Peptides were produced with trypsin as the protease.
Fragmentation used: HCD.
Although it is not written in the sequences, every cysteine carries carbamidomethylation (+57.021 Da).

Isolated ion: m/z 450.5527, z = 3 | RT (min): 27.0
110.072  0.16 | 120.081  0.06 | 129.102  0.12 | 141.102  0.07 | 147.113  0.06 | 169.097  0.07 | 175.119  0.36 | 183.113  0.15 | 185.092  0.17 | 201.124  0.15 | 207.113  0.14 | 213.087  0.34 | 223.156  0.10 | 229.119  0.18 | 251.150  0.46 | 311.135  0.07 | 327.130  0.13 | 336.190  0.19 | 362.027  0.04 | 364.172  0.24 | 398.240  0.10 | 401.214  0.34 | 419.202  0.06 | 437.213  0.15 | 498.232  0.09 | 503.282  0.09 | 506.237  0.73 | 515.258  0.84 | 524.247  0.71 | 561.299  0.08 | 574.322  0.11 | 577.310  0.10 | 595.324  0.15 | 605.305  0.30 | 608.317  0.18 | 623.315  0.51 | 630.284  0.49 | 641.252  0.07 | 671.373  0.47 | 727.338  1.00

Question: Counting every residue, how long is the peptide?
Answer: Residues: 12.

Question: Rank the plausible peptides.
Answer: HLGESVPDNPER (prob. 99%)

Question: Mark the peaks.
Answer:
175.12 y1 +R
401.21 y3 +PE
515.26 y4 +N
630.28 y5 +D
727.34 y6 +P
364.17 y6++
251.15 b2 +HL
437.21 b4 +GE
524.25 b5 +S
623.32 b6 +V
498.23 y4-NH3
419.20 b4-H2O
506.24 b5-H2O
605.31 b6-H2O
223.16 a2
595.32 a6
185.09 int PD-CO
213.09 int PD
327.13 int PDN
110.07 imm(H)

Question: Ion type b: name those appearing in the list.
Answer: b2, b4, b5 and b6.

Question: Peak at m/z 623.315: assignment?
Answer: m/z 623.315 = b6; the first 6 residues (HLGESV), charge 1+.